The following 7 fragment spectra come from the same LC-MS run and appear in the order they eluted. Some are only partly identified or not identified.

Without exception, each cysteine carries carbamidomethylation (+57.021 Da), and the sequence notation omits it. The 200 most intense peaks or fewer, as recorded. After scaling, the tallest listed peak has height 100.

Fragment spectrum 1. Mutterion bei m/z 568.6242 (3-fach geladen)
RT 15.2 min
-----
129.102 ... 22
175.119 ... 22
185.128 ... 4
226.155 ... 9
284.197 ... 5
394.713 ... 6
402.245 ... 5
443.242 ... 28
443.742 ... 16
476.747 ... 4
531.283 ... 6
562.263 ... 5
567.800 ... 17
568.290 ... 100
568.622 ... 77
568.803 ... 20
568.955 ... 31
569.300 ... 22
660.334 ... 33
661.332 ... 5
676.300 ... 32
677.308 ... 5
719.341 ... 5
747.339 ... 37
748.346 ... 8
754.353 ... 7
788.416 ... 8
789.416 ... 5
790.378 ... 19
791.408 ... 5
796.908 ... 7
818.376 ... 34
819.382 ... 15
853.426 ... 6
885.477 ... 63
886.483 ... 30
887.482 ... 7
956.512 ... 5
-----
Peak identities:
175.119,y1
226.155,internal PK
394.713,y6²⁺
402.245,y3
443.242,y7²⁺
443.742,y7²⁺ iso1
531.283,y4
562.263,b4
568.290,prec³⁺
568.622,prec³⁺ iso1
568.955,prec³⁺ iso2
660.334,y5
661.332,y5 iso1
676.300,b5
677.308,b5 iso1
719.341,a6
747.339,b6
748.346,b6 iso1
788.416,y6
789.416,y6 iso1
790.378,a7
818.376,b7
819.382,b7 iso1
885.477,y7
886.483,y7 iso1
887.482,y7 iso2
956.512,y8
Top candidate: REFENAAPKEEVQR isolated at M+1 - 0.99

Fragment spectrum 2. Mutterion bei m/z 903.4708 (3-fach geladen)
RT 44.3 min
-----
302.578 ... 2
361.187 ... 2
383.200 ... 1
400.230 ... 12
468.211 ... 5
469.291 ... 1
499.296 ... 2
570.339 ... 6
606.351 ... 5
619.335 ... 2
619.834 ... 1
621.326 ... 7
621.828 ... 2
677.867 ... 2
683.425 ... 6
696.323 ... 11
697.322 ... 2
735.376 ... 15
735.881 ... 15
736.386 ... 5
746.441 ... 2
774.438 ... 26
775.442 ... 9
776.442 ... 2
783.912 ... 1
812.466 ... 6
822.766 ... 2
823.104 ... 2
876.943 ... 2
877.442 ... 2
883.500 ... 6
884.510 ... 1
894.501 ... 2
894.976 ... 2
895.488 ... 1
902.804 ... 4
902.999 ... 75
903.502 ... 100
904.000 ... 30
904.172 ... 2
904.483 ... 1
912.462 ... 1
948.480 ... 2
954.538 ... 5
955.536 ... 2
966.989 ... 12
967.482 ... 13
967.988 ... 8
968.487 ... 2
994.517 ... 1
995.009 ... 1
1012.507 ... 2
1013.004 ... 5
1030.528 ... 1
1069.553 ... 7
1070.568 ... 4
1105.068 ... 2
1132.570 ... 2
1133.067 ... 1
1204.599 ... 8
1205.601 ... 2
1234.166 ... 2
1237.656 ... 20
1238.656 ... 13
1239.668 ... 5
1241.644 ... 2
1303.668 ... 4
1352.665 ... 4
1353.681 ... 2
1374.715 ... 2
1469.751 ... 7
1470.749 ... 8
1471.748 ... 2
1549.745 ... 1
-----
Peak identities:
383.200,y4-NH3
400.230,y4
468.211,internal PPSAD
469.291,b5
499.296,y5
570.339,y6
606.351,b6
619.335,y13²⁺
619.834,y13²⁺ iso1
621.326,b13²⁺
621.828,b13²⁺ iso1
677.867,b14²⁺
683.425,y7
735.376,b15²⁺
735.881,b15²⁺ iso1
736.386,b15²⁺ iso2
746.441,a8
774.438,b8
775.442,b8 iso1
776.442,b8 iso2
783.912,b16²⁺
812.466,y8
876.943,b18²⁺
877.442,b18²⁺ iso1
883.500,y9
884.510,y9 iso1
902.804,prec³⁺
912.462,b19²⁺
954.538,y10
955.536,y10 iso1
966.989,y20²⁺
967.482,y20²⁺ iso1
967.988,y20²⁺ iso2
968.487,y20²⁺ iso3
1012.507,b21²⁺
1013.004,b21²⁺ iso1
1069.553,y11
1237.656,y13
1238.656,y13 iso1
1239.668,y13 iso2
1241.644,b13
1352.665,y14
1469.751,b15
1470.749,b15 iso1
1471.748,b15 iso2
Top candidate: ALAGRHPAPPSADLDPADAAELAVPGAR isolated at M+2 - 0.99

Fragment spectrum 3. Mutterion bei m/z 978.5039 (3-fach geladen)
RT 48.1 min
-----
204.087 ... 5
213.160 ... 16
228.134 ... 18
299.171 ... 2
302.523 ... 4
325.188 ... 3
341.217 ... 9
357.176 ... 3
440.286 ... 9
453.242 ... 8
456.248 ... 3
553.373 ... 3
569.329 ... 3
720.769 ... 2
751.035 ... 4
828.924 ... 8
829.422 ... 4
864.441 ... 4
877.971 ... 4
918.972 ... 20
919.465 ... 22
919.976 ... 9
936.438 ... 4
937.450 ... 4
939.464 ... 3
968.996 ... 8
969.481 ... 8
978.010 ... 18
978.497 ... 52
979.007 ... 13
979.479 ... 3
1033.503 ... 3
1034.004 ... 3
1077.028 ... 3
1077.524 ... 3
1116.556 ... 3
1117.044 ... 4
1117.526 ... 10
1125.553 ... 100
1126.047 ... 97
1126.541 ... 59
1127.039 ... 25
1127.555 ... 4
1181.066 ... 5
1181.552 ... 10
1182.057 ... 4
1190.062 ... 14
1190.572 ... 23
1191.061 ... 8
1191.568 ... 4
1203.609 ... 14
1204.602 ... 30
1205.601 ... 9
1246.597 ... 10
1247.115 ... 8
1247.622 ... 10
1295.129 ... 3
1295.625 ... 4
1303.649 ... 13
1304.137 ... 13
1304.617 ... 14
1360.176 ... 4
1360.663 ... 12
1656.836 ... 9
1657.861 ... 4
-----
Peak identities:
213.160,b2
228.134,internal IN
341.217,internal IIN
357.176,internal NLE
440.286,b4
553.373,b5
918.972,y17²⁺
1033.503,y20²⁺
1034.004,y20²⁺ iso1
1077.028,y21²⁺
1077.524,y21²⁺ iso1
1116.556,y22-H2O²⁺
1125.553,y22²⁺
1126.047,y22²⁺ iso1
1126.541,y22²⁺ iso2
1127.039,y22²⁺ iso3
1181.066,y23-H2O²⁺
1181.552,y23-NH3²⁺
1182.057,y23-NH3²⁺ iso1
1190.062,y23²⁺
1190.572,y23²⁺ iso1
1246.597,y24²⁺
1295.129,y25-NH3²⁺
1295.625,y25-NH3²⁺ iso1
1303.649,y25²⁺
1360.176,y26²⁺
Top candidate: VIINLEPSGGDGGGYEFENKVTGGRIPR isolated at M+2 - 0.90

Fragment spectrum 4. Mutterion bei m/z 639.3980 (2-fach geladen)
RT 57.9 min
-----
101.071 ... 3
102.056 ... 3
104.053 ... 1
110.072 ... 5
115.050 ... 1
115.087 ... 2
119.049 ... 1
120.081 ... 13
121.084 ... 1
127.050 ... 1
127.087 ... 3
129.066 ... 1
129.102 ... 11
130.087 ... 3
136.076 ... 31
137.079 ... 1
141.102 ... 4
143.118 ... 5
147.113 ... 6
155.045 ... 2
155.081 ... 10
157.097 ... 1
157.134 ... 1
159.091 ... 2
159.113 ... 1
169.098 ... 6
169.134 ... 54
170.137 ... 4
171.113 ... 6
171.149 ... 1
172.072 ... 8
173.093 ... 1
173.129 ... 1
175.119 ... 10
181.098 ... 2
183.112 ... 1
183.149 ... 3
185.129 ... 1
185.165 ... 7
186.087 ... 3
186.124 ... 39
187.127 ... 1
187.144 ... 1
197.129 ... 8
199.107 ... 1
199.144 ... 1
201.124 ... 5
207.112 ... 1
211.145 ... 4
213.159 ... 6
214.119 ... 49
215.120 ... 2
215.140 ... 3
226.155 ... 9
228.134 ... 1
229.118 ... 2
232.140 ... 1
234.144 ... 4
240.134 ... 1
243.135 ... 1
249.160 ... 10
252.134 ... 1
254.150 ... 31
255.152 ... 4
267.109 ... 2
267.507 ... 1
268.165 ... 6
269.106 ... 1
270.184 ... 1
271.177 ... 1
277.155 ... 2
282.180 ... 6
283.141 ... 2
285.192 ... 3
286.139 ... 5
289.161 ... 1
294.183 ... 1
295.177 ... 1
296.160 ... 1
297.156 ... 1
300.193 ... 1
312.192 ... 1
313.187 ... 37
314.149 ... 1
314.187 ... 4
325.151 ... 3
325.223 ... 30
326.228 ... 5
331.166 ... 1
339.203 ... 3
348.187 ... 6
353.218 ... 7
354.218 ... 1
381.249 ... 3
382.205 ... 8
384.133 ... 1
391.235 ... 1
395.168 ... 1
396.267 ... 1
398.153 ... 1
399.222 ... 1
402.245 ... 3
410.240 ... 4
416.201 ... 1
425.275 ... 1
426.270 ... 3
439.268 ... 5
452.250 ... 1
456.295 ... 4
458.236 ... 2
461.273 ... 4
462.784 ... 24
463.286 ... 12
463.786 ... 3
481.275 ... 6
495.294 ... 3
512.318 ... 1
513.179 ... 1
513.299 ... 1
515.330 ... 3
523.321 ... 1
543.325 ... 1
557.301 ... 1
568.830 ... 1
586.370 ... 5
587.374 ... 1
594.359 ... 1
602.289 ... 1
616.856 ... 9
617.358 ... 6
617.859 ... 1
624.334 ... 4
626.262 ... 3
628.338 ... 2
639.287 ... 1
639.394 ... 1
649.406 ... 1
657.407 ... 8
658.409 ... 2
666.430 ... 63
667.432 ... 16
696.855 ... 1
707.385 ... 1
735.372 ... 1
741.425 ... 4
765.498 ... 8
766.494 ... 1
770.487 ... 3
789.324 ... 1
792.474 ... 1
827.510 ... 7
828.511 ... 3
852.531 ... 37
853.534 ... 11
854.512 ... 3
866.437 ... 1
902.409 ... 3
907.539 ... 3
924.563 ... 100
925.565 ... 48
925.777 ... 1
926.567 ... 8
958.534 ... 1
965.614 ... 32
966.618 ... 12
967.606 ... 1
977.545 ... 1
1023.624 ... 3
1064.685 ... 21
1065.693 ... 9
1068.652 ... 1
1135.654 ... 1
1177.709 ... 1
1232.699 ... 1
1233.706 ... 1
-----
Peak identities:
129.102,a2
157.097,b2
175.119,y1
226.155,a3
254.150,b3
255.152,b3 iso1
268.165,internal PGL
289.161,y2
294.183,internal PVP
313.187,internal GLAA
314.187,internal GLAA iso1
325.223,a4
326.228,a4 iso1
339.203,internal PGLA
353.218,b4
354.218,b4 iso1
402.245,y3
410.240,internal PGLAA
462.784,y9²⁺
463.286,y9²⁺ iso1
463.786,y9²⁺ iso2
512.318,y10²⁺
515.330,y4
523.321,internal PGLAAI
586.370,y5
587.374,y5 iso1
657.407,y6
658.409,y6 iso1
770.487,y7
827.510,y8
828.511,y8 iso1
907.539,y9-NH3
924.563,y9
925.565,y9 iso1
926.567,y9 iso2
1023.624,y10
1177.709,y12
Top candidate: VGPVPGLAAILNR isolated at M+1 - 0.90

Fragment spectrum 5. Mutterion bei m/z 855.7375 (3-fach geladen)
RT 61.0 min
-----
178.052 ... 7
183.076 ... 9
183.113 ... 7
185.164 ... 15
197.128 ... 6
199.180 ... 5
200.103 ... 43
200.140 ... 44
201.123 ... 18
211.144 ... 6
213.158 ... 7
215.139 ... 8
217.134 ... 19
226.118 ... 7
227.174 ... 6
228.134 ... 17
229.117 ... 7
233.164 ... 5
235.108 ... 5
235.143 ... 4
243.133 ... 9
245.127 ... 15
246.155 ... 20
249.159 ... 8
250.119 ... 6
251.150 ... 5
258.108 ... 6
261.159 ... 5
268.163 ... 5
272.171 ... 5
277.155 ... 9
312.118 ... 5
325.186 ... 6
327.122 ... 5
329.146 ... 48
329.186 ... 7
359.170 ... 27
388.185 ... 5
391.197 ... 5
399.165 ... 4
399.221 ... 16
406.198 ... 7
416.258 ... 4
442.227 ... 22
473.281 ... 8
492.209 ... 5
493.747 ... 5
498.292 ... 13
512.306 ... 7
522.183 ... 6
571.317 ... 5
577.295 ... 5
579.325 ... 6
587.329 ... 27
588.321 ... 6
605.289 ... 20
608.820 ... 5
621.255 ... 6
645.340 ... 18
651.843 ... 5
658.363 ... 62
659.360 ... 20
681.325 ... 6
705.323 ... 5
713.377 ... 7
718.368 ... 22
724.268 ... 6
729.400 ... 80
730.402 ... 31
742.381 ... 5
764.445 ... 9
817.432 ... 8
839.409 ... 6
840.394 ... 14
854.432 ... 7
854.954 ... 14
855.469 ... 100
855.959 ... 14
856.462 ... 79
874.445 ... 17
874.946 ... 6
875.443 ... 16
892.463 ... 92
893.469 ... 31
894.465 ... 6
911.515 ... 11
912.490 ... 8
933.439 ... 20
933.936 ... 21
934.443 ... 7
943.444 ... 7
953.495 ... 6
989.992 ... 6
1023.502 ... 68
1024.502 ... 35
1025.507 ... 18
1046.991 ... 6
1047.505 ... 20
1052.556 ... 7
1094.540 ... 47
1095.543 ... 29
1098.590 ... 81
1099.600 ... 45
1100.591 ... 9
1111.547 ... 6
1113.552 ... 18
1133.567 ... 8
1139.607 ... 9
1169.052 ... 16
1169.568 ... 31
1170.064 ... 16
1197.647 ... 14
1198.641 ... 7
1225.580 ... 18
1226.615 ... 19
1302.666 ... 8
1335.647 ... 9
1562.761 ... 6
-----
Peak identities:
183.076,b2-NH3
183.113,internal VT-H2O
185.164,internal IV-CO
200.103,b2
200.140,internal NI-CO
201.123,internal VT
213.158,internal IV
215.139,internal EI-CO
228.134,internal NI
235.108,internal YA
243.133,internal EI
246.155,y2
249.159,internal IY-CO
258.108,internal QE
277.155,internal IY
312.118,b3-NH3
329.146,b3
388.185,internal EIY-H2O
406.198,internal EIY
442.227,b4
473.281,y4
577.295,a5
587.329,y5
605.289,b5
658.363,y6
718.368,b6
729.400,y7
730.402,y7 iso1
817.432,b7
892.463,y8
893.469,y8 iso1
894.465,y8 iso2
1023.502,y9
1024.502,y9 iso1
1025.507,y9 iso2
1094.540,y10
1095.543,y10 iso1
1225.580,y11
Top candidate: AQEIYIVTSGEM(ox)MAMYAANNIAR isolated at M+2 - 0.95

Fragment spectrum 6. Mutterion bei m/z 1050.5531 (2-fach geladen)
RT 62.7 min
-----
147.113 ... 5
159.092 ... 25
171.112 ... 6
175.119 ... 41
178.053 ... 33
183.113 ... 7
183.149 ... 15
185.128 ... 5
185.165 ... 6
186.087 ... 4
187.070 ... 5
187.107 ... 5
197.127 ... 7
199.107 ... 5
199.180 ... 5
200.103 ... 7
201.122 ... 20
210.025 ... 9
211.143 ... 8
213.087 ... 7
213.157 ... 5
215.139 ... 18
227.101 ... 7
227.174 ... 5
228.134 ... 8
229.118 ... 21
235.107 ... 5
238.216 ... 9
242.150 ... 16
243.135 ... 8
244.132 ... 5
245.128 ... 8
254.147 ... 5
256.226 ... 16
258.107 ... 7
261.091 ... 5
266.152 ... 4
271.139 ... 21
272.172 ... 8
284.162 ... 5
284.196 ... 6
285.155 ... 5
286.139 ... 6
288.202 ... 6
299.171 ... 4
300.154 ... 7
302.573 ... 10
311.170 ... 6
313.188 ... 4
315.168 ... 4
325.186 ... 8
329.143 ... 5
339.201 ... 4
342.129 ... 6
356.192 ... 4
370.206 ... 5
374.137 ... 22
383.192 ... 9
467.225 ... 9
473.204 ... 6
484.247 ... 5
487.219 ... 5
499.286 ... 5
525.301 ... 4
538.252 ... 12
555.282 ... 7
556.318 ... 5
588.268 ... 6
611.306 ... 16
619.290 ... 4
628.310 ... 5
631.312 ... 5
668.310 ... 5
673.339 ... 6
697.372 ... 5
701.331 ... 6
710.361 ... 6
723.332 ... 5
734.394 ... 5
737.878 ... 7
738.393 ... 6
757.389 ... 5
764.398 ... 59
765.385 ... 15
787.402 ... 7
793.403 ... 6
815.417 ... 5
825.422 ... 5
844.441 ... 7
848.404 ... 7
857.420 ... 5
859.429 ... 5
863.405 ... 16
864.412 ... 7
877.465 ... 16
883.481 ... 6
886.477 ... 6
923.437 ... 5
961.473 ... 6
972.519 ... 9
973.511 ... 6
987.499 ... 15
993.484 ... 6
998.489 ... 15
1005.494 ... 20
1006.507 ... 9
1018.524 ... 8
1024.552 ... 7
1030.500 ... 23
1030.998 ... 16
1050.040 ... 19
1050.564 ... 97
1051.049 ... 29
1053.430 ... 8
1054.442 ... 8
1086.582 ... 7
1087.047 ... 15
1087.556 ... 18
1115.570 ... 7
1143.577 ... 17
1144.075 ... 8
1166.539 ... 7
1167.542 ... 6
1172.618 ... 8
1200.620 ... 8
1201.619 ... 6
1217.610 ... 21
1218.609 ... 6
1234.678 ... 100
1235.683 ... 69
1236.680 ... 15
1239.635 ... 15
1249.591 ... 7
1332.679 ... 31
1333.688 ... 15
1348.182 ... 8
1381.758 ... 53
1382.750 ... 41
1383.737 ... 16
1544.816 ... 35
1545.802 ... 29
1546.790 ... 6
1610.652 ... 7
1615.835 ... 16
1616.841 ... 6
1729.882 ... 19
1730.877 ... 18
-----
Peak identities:
175.119,y1
200.103,b3
228.134,internal GAV
271.139,b4
285.155,internal AVN
288.202,y2
299.171,internal AGAV
356.192,internal AVNA
370.206,b5
467.225,b6-NH3
484.247,b6
538.252,b7-NH3
555.282,b7
701.331,b8-NH3
764.398,y6
848.404,b9-NH3
877.465,y7
1024.552,y8
1234.678,y10
1235.683,y10 iso1
1236.680,y10 iso2
1381.758,y11
1544.816,y12
1615.835,y13
1616.841,y13 iso1
1729.882,y14
1730.877,y14 iso1
Top candidate: AAGAVNAYFPLFIPESYLR isolated at M+1 - 0.99

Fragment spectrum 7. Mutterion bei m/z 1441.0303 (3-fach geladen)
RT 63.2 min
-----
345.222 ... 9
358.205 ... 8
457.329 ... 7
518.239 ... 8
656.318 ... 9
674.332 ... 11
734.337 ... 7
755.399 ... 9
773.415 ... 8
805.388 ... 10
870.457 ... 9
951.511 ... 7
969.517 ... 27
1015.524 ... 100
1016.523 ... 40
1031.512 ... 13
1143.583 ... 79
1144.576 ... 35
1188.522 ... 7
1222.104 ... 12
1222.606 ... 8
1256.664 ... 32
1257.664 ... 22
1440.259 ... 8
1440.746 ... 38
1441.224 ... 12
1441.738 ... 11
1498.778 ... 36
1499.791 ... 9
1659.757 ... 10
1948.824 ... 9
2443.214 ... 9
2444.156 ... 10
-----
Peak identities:
345.222,y3
518.239,b5
656.318,b7-H2O
674.332,b7
734.337,y6
755.399,b8-H2O
773.415,b8
805.388,y7
969.517,b10-H2O
1015.524,y9
1016.523,y9 iso1
1143.583,y10
1144.576,y10 iso1
1222.104,y22²⁺
1222.606,y22²⁺ iso1
1256.664,y11
1257.664,y11 iso1
1498.778,y13
1499.791,y13 iso1
2443.214,y22
Top candidate: TTDVTGVVTLPEGTEM(ox)VMPGDNTEMTVELIQPIAMEEGLR isolated at M+1 - 0.35; else TTDVTGVVTLPEGTEMVM(ox)PGDNTEMTVELIQPIAMEEGLR isolated at M+1 - 0.35; else TTDVTGVVTLPEGTEMVMPGDNTEM(ox)TVELIQPIAMEEGLR isolated at M+1 - 0.05
Positional isomers that this scan does not fully resolve.

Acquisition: Taxon: Frankia alni. Pellets lysed in LDS buffer with bead-beating, short SDS-PAGE, single-band in-gel reduction, iodoacetamide alkylation and trypsin digestion. NanoLC C18 60 min gradient on a Q Exactive HF, Top20 data-dependent acquisition, spectral counting. Recorded for this sample: strain: ACN14a. Digestion enzyme: trypsin. Acquisition was done on Q Exactive HF.